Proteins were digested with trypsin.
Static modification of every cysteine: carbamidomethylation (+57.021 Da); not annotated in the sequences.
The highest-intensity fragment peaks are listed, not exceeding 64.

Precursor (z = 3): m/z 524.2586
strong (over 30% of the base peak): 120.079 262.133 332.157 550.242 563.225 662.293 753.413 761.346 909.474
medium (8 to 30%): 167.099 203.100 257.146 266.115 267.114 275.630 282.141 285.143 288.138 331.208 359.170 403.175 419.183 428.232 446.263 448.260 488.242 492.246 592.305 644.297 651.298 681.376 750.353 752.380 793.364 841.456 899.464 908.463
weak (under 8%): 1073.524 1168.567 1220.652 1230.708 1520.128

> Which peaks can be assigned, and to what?
- 262.13: y2 +DK
- 563.23: y5 +GED
- 662.29: y6 +V
- 761.35: y7 +V
- 908.46: y8 +F
- 1168.57: y10 +FL
- 750.35: y13 2+ +HGH
- 266.12: b3 +AHG
- 403.18: b4 +H
- 550.24: b5 +F
- 275.63: b5 2+
- 332.16: b6 2+ +L
- 909.47: b8 +FV
- 644.30: y6-H2O
- 120.08: immonium F

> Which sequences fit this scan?
AHGHFLFVVGEDDK
P(correct): 99%

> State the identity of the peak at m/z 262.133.
The ion observed at m/z 262.133 is y2. It represents the last 2 residues (DK), charge 1+.

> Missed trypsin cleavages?
Missed cleavages: none.